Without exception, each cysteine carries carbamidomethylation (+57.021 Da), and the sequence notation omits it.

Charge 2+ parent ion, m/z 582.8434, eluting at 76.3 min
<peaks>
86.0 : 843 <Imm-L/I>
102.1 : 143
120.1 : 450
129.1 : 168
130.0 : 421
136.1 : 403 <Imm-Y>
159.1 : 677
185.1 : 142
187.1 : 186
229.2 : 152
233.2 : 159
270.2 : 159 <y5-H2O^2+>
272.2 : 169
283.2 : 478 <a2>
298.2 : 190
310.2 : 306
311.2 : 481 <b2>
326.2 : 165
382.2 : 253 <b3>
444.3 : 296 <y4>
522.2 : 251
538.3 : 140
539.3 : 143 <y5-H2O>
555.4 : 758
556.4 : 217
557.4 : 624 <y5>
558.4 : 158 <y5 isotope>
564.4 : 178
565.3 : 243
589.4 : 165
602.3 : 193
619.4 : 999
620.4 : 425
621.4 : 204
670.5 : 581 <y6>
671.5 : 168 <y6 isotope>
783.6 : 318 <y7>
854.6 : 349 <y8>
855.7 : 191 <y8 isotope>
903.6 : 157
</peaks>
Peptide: FYALILAPTR
How sure: 0.99
Modified residues: none; Chemical formula: C57H89N13O13; Calculated mass: 1163.6703 Da; Error: +1.7 ppm; Explained intensity: 43%; Backbone bonds with an ion: 5 of 9; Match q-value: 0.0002; From protein: DEAD/DEAH box helicase family protein (TGME49_279330, A0A125YT38); Protein positions: 120-129; Precursor neutral mass: 1163.672 Da; Order not shown by the fragments: F1-Y2, A7-R10

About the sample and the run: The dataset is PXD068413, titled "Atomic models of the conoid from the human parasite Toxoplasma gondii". Taxon: Toxoplasma gondii. The peptides come from proteins digested with trypsin. The spectra were recorded on Orbitrap Eclipse. MS2 resolution: low (0.5 m/z tolerance).